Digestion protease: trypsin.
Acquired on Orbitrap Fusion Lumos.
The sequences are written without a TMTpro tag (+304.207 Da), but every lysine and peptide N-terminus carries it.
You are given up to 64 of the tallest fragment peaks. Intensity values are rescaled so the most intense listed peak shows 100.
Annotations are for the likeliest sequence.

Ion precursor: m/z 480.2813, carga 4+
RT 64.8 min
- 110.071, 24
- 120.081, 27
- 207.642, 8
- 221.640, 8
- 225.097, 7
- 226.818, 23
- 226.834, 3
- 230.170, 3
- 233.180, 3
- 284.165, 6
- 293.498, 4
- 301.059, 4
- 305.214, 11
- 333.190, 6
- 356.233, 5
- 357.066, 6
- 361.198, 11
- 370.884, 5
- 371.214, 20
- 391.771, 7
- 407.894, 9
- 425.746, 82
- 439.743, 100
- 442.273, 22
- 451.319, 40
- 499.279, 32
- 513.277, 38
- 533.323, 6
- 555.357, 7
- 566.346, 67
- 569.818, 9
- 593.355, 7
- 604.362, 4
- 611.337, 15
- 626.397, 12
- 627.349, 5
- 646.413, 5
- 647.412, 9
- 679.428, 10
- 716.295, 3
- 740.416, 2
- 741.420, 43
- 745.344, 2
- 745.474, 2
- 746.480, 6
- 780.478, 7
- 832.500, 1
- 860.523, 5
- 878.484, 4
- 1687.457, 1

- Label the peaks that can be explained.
  451.32 is y1, 566.35 is y2, 679.43 is y3, 780.48 is y4, 442.27 is b1, 221.64 is b1(2+), 555.36 is b2, 626.40 is b3, 741.42 is b4, 371.21 is b4(2+), 878.48 is b5, 439.74 is b5(2+), 293.50 is b5(3+), 513.28 is b6(2+), 569.82 is b7(2+), 611.34 is b8-18(2+), 110.07 is imm. H, 120.08 is imm. F, 305.21 is cleaved tag

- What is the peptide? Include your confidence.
  HLADHFLTIDK
Match confidence: 99%
Runners-up: none in contention

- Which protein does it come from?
  DNA ligase (ligA, Q6MRL9), residues 547 to 557.